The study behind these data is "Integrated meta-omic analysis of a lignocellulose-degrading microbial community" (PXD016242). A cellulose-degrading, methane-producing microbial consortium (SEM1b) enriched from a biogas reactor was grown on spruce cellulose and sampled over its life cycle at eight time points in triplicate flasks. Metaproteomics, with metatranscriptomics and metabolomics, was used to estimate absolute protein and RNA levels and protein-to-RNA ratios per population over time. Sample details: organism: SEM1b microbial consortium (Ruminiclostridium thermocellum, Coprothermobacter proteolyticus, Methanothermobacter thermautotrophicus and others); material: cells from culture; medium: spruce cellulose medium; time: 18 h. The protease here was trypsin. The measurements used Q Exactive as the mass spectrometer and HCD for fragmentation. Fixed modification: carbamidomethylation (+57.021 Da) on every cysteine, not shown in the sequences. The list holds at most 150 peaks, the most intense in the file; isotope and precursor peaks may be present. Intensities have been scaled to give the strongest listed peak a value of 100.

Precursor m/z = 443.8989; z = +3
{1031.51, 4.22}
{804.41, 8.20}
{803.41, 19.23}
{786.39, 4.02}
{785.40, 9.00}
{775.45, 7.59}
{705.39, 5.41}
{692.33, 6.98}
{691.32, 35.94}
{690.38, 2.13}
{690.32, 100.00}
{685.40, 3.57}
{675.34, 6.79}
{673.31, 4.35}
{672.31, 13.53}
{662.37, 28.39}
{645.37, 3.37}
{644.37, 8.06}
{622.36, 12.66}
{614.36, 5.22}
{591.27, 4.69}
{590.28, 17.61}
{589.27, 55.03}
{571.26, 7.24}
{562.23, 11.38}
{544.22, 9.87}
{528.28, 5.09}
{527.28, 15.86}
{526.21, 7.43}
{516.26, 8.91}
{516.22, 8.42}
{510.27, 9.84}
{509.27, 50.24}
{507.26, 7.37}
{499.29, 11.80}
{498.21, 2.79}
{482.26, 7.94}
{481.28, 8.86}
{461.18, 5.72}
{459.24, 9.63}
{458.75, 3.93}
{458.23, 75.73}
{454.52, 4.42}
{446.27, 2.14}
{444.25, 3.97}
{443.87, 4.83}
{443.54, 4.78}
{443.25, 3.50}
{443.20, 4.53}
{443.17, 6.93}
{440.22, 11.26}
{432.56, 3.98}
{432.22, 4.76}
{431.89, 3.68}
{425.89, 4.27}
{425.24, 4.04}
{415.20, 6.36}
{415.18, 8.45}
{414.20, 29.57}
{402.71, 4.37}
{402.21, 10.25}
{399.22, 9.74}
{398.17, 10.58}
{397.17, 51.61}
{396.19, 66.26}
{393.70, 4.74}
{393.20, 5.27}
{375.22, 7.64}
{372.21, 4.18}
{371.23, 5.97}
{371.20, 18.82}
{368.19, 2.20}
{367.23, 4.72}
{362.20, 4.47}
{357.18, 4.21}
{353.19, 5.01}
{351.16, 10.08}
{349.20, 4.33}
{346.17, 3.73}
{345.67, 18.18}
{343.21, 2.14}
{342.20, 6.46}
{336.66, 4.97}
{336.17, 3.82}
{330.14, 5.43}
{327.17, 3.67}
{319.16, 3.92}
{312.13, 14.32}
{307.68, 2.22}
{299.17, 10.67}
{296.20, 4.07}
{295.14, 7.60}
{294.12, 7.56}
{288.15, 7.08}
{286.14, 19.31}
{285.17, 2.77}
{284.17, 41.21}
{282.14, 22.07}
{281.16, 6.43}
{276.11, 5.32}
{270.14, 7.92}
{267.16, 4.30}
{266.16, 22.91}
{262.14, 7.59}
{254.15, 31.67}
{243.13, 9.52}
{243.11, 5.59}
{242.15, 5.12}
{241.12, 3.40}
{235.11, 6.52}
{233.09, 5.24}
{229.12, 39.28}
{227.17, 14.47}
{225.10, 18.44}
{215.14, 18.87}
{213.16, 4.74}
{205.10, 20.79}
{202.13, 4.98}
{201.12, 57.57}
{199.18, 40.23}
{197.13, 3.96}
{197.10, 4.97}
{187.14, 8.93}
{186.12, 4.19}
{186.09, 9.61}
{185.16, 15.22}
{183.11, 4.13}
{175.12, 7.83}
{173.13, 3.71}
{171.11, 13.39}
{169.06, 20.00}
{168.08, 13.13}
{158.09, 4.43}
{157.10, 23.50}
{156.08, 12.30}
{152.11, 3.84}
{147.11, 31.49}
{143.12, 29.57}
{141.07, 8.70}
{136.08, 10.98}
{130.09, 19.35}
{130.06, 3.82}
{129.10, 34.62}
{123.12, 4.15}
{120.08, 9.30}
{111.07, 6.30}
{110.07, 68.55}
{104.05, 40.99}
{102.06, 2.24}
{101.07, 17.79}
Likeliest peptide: QGIDLLTMSSHK [99%]
Modified residues: none | Calculated mass: 1328.6758 Da | Cleavages seen: 10 of 11 | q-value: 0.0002 | Protein match: cysteine desulfurase (Cthe_1064, A3DEB7) | Residues: 194-205 | Protein's organism: Acetivibrio thermocellus
Fragment annotation:
101.07 a1
104.05 M immonium
110.07 H immonium
111.07 H immonium 13C
129.10 y1-H2O
130.09 y1-NH3
143.12 int GI-CO
147.11 y1
158.09 a2
168.08 b2-H2O
169.06 b2-NH3
171.11 int GI
186.09 b2
187.14 int LT-CO
197.10 int SH-CO
197.13 int LT-H2O
199.18 int LL-CO
201.12 int ID-CO
202.13 int ID-CO 13C
205.10 int TM-CO
215.14 int LT
225.10 int SH
227.17 int LL
229.12 int ID
233.09 int TM
266.16 y2-H2O
267.16 y2-H2O 13C
281.16 b3-H2O
282.14 b3-NH3
284.17 y2
285.17 y2 13C
286.14 y5-H2O++
294.12 int SSH-H2O
295.14 y5++
299.17 b3
312.13 int SSH
336.66 y6-H2O++
342.20 int IDL
343.21 int IDL 13C
345.67 y6++
346.17 y6++ 13C
353.19 y3-H2O
371.20 y3
372.21 y3 13C
393.20 y7-H2O++
393.70 y7-H2O++ 13C
396.19 b4-H2O
397.17 b4-NH3
398.17 b4-NH3 13C
399.22 int GIDL
402.21 y7++
402.71 y7++ 13C
414.20 b4
415.20 b4 13C
440.22 y4-H2O
443.17 int MSSH
443.25 int DLLT
458.23 y4
458.75 y8++
459.24 y4 13C
499.29 a5
507.26 y9-H2O++
509.27 b5-H2O
510.27 b5-H2O 13C
516.26 y9++
527.28 b5
528.28 b5 13C
571.26 y5-H2O
589.27 y5
590.28 y5 13C
622.36 b6-H2O
672.31 y6-H2O
673.31 y6-H2O 13C
690.32 y6
691.32 y6 13C
692.33 y6 13C2
785.40 y7-H2O
786.39 y7-H2O 13C
803.41 y7
804.41 y7 13C
1031.51 y9